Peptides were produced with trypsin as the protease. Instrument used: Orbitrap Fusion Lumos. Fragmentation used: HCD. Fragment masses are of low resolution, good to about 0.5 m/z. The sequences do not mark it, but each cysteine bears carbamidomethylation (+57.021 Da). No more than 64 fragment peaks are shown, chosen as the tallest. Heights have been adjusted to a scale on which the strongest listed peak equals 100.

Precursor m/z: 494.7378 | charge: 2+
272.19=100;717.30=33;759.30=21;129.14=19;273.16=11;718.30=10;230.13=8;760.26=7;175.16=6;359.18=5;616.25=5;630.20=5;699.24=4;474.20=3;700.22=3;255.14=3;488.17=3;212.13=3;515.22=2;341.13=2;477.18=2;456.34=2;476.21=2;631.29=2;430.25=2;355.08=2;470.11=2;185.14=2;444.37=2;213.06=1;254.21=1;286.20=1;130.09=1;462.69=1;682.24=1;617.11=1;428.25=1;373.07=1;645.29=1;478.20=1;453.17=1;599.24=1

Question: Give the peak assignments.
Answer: [(175.16, "y1 +R"), (272.19, "y2 +P"), (515.22, "y4 +QD"), (630.20, "y5 +D"), (759.30, "y6 +E"), (230.13, "b2 +TK"), (359.18, "b3 +E"), (474.20, "b4 +D"), (717.30, "b6 +QD"), (255.14, "y2-NH3"), (212.13, "b2-H2O"), (341.13, "b3-H2O"), (699.24, "b6-H2O"), (631.29, "y5 isotope"), (718.30, "b6 isotope"), (760.26, "y6 isotope")]

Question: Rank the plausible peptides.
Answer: TKEDQDPR (confident)

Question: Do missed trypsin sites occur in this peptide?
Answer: Missed cleavages: 1; C-terminal to K2.

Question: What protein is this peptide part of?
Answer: Midasin (Mdn1, A2ANY6), residues 5227 to 5234.